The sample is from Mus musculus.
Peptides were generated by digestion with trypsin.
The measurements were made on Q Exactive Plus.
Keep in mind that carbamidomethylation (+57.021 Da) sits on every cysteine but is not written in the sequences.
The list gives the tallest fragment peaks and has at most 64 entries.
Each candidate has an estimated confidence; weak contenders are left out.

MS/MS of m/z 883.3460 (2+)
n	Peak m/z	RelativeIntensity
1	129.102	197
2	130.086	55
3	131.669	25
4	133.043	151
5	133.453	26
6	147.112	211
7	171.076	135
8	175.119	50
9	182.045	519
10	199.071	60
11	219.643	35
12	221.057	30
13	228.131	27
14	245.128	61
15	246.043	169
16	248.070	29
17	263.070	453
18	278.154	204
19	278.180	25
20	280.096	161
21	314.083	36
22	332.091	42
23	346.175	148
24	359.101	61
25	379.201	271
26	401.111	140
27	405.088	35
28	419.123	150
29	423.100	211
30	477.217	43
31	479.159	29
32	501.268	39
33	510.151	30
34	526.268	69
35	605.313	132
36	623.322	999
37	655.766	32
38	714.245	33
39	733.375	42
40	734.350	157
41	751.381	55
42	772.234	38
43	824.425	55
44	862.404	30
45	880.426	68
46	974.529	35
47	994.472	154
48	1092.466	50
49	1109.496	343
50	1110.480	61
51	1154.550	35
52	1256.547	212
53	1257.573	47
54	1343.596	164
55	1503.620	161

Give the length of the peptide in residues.
Peptide length = 14 residues.

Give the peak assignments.
y1-H2O 129.102
y1-NH3 130.086
Imm-C(cam) 133.043
y1 147.112
b2-CH4SO 199.071
PF internal 245.128
CS internal 248.070
b2 263.070
y2 278.154
PFT internal 346.175
b3-CH4SO 359.101
y3 379.201
b3-H2O 405.088
b3 423.100
PFTM internal 477.217
y4 526.268
y5-H2O 605.313
y5 623.322
y6-H2O 733.375
y6-NH3 734.350
y6 751.381
b6 772.234
y7-H2O 862.404
y7 880.426
y8 994.472
y9-NH3 1092.466
y9 1109.496
y10 1256.547
y11 1343.596
y12 1503.620

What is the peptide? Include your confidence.
DM[+15.9949]CSFDNEQPFTMK [almost certain, 99%]

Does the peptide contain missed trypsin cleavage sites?
There are none.

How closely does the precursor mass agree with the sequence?
The computed m/z is 883.3469; the error is therefore -1.1 ppm.